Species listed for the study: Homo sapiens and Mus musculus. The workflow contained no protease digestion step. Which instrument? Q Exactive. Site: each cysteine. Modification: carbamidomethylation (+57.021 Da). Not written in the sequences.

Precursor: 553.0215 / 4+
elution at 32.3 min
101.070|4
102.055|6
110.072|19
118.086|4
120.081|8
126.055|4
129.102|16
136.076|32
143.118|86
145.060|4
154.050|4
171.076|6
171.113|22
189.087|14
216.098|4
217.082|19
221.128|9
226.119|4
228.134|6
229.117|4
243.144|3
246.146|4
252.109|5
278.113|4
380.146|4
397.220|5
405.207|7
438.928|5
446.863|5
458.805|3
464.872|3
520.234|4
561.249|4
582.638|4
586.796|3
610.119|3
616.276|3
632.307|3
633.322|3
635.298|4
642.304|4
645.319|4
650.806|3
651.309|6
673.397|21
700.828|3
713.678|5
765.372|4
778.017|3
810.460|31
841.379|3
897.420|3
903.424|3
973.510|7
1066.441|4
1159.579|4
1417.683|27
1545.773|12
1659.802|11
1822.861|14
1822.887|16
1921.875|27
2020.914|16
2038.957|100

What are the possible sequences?
AVSEYNKGSNDAYHSRAIQV
Conf.: near certain
Alternative assignments: none in contention

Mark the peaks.
118.086 -> y1 +V; 246.146 -> y2 +Q; 673.397 -> y6; 810.460 -> y7 +H; 973.510 -> y8 +Y; 1159.579 -> y10 +DA; 1417.683 -> y13 +GSN; 1545.773 -> y14 +K; 1659.802 -> y15 +N; 1822.887 -> y16 +Y; 651.309 -> y17³⁺ +E; 2038.957 -> y18 +S; 171.113 -> b2 +AV; 228.134 -> y2-H2O; 229.117 -> y2-NH3; 397.220 -> y7-NH3²⁺; 700.828 -> y13-NH3²⁺; 903.424 -> y16-NH3²⁺; 2020.914 -> y18-H2O; 143.118 -> a2; 145.060 -> internal GS; 189.087 -> internal SE-CO; 217.082 -> internal SE; 243.144 -> internal NK; 278.113 -> internal YN; 380.146 -> internal SEY; 101.070 -> imm Q; 102.055 -> imm E; 110.072 -> imm H; 136.076 -> imm Y

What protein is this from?
Cystatin-C (Cst3, P21460, Mus musculus), residues 50 to 69.